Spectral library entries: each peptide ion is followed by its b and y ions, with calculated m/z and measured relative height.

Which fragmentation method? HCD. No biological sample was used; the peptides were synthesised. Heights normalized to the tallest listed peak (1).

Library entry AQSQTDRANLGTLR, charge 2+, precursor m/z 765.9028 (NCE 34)
175.119 ... 0.660 y1,
200.103 ... 0.390 b2,
287.135 ... 0.100 b3,
288.203 ... 0.080 y2,
389.251 ... 0.030 y3,
415.194 ... 0.020 b4,
446.272 ... 0.140 y4,
450.772 ... 1.000 y8^2,
486.728 ... 0.020 b9^2,
508.286 ... 0.060 y9^2,
558.810 ... 0.040 y10^2,
559.356 ... 0.080 y5,
622.305 ... 0.020 b12^2,
622.839 ... 0.060 y11^2,
631.268 ... 0.020 b6,
666.355 ... 0.120 y12^2,
673.399 ... 0.110 y6,
730.384 ... 0.040 y13^2,
787.369 ... 0.090 b7,
900.537 ... 0.040 y8,
972.449 ... 0.080 b9,
1085.533 ... 0.060 b10,
1142.555 ... 0.070 b11,
1243.603 ... 0.100 b12,
1356.687 ... 0.120 b13

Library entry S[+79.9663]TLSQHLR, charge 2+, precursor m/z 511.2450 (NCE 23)
175.119 ... 0.210 y1,
269.053 ... 0.070 b2,
288.203 ... 0.140 y2,
320.680 ... 0.070 y5^2,
377.222 ... 0.400 y6^2,
382.137 ... 0.120 b3,
425.262 ... 0.220 y3,
427.746 ... 0.300 y7^2,
469.169 ... 0.060 b4,
553.320 ... 0.220 y4,
640.353 ... 1.000 y5,
734.287 ... 0.060 b6,
753.437 ... 0.160 y6,
847.371 ... 0.060 b7

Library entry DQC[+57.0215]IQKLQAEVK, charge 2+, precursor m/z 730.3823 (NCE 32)
147.113 ... 0.570 y1,
244.093 ... 0.740 b2,
246.181 ... 0.780 y2,
375.224 ... 0.130 y3,
387.184 ... 0.020 b6^2,
404.123 ... 1.000 b3,
443.726 ... 0.030 b7^2,
446.261 ... 0.350 y4,
472.282 ... 0.020 y8^2,
507.755 ... 0.070 b8^2,
517.208 ... 0.190 b4,
528.824 ... 0.030 y9^2,
543.274 ... 0.060 b9^2,
574.320 ... 0.300 y5,
607.795 ... 0.040 b10^2,
608.840 ... 0.460 y10^2,
645.266 ... 0.140 b5,
672.869 ... 0.220 y11^2,
687.404 ... 0.500 y6,
773.361 ... 0.050 b6,
815.499 ... 0.530 y7,
886.445 ... 0.250 b7,
943.557 ... 0.650 y8,
1014.504 ... 0.120 b8,
1056.641 ... 0.420 y9,
1085.541 ... 0.080 b9,
1214.583 ... 0.150 b10,
1216.672 ... 0.400 y10,
1313.652 ... 0.050 b11

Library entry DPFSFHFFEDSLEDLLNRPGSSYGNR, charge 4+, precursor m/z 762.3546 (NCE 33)
175.119 ... 0.220 y1,
213.087 ... 0.120 b2,
346.183 ... 0.040 y3,
360.155 ... 0.110 b3,
419.196 ... 0.040 y8^2,
497.247 ... 0.070 y9^2,
554.268 ... 0.310 y10^2,
577.751 ... 0.080 b9^2,
610.810 ... 0.500 y11^2,
635.264 ... 0.050 b10^2,
667.352 ... 0.700 y12^2,
678.780 ... 0.050 b11^2,
724.866 ... 0.830 y13^2,
731.315 ... 0.100 b6,
789.387 ... 1.000 y14^2,
818.388 ... 0.090 y21^3,
837.385 ... 0.250 y8,
845.929 ... 0.160 y15^2,
878.383 ... 0.090 b7,
889.445 ... 0.210 y16^2,
896.421 ... 0.080 y23^3,
945.444 ... 0.050 y24^3,
946.958 ... 0.190 y17^2,
1011.480 ... 0.160 y18^2,
1025.452 ... 0.040 b8,
1085.014 ... 0.160 y19^2,
1154.494 ... 0.080 b9,
1158.548 ... 0.140 y20^2,
1269.521 ... 0.090 b10,
1356.553 ... 0.090 b11

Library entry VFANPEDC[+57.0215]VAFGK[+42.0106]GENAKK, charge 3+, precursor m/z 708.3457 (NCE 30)
147.113 ... 0.050 y1,
247.144 ... 0.430 b2,
275.208 ... 0.030 y2,
318.181 ... 0.140 b3,
346.245 ... 0.010 y3,
432.224 ... 0.050 b4,
437.243 ... 0.030 y8^2,
460.288 ... 0.040 y4,
510.777 ... 0.040 y9^2,
546.296 ... 0.030 y10^2,
646.352 ... 0.140 y6,
675.845 ... 0.040 y12^2,
733.359 ... 0.080 y13^2,
797.880 ... 0.050 y14^2,
816.457 ... 0.050 y7,
846.406 ... 1.000 y15^2,
873.479 ... 0.220 y8,
903.428 ... 0.170 y16^2,
933.377 ... 0.020 b8,
938.947 ... 0.240 y17^2,
1012.481 ... 0.050 y18^2,
1020.547 ... 0.170 y9,
1091.584 ... 0.220 y10,
1190.653 ... 0.040 y11,
1350.683 ... 0.030 y12,
1465.710 ... 0.040 y13

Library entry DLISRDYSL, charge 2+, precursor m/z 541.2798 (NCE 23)
132.102 ... 0.300 y1,
219.134 ... 0.320 y2,
229.118 ... 0.710 b2,
342.202 ... 0.130 b3,
427.224 ... 0.240 y7^2,
429.234 ... 0.030 b4,
475.733 ... 0.080 b8^2,
483.766 ... 0.050 y8^2,
653.325 ... 0.070 y5,
700.362 ... 0.060 b6,
740.357 ... 1.000 y6,
853.441 ... 0.950 y7,
863.426 ... 0.470 b7,
950.458 ... 0.510 b8

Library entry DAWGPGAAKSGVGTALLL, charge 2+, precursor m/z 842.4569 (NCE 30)
132.102 ... 0.043 y1,
187.071 ... 0.129 b2,
245.186 ... 0.786 y2,
358.270 ... 0.071 y3,
373.151 ... 0.486 b3,
429.307 ... 0.029 y4,
430.172 ... 1.000 b4,
527.225 ... 0.071 b5,
549.272 ... 0.071 b12^2,
577.783 ... 0.114 b13^2,
584.246 ... 0.071 b6,
628.307 ... 0.371 b14^2,
656.385 ... 0.029 y15^2,
663.826 ... 0.872 b15^2,
720.367 ... 0.329 b16^2,
726.321 ... 0.243 b8,
749.425 ... 0.029 y16^2,
776.910 ... 0.057 b17^2,
854.416 ... 0.029 b9,
941.448 ... 0.071 b10,
958.593 ... 0.100 y10,
998.469 ... 0.071 b11,
1029.630 ... 0.171 y11,
1097.537 ... 0.257 b12,
1100.667 ... 0.043 y12,
1154.559 ... 0.071 b13,
1157.689 ... 0.043 y13,
1254.742 ... 0.329 y14,
1311.763 ... 0.229 y15,
1326.644 ... 0.414 b15,
1439.728 ... 0.343 b16